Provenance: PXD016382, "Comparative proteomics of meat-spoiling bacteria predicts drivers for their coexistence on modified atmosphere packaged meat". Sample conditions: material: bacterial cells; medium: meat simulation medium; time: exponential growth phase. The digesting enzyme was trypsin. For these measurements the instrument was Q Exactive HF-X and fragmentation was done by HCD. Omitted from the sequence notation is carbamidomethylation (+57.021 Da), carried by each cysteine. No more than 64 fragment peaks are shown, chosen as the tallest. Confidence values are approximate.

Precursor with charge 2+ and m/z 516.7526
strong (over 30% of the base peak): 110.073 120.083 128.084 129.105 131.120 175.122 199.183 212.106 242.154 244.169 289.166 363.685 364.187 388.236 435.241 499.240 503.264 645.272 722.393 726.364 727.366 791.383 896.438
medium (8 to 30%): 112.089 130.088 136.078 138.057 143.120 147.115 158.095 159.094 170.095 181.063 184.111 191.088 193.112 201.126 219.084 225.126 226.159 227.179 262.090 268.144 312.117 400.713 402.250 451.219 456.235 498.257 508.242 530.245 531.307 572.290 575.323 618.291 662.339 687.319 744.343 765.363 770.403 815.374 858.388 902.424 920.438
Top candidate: (pyro)-QRFDDVNR
Certainty: 99%
Modified residues: cyclisation to pyroglutamate on the N-terminus
Chemical formula: C43H65N15O15
Theoretical neutral mass: 1031.4785 Da
Matched intensity: 26%
Cleavages seen: 6 of 7
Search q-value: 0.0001
Neutral mass: 1031.491 Da
Residues whose order the peaks leave open: Q1-R2
Peak assignments: imm R-17 at 112.089, imm F at 120.083, y1-17 at 158.095, y1 at 175.122, b2 at 268.144, y2 at 289.166, y3 at 388.236, y4 at 503.264, precursor-17^2+ at 508.242, b4 at 530.245, y5 at 618.291, b5 at 645.272, b6 at 744.343, y6 at 765.363, b7 at 858.388